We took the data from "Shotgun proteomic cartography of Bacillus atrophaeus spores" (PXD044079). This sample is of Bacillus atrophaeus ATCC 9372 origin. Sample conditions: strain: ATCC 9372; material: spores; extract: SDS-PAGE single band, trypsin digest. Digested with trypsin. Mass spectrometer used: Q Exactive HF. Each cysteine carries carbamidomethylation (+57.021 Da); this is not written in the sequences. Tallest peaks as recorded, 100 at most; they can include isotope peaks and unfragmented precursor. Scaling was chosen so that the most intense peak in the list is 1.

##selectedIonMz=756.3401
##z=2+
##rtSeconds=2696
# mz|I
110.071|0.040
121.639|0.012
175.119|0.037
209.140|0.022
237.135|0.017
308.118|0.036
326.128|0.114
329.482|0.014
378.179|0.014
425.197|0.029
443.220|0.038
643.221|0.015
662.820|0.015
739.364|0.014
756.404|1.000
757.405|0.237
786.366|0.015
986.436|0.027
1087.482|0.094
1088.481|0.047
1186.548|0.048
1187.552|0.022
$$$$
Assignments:
y1: 175.119
y3: 443.220
y6: 786.366
y8: 986.436
y9: 1087.482
y10: 1186.548
b3: 326.128
b4: 425.197
b3-H2O: 308.118
int HV-CO: 209.140
int HV: 237.135
H immonium: 110.071
y9 M+1: 1088.481
y10 M+1: 1187.552
Best match: GMHVTAEVEDHMR
Certainty: 0.99
Alternative assignments: none close
Molecular formula: C61H98N20O21S2; Theoretical neutral mass: 1510.6657 Da; Precursor error: -0.0 ppm; Backbone bonds with an ion: 6 of 12; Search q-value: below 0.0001; Source protein: Alanine--tRNA ligase (alaS, A0ABN3ZBS1); Taxon: Bacillus atrophaeus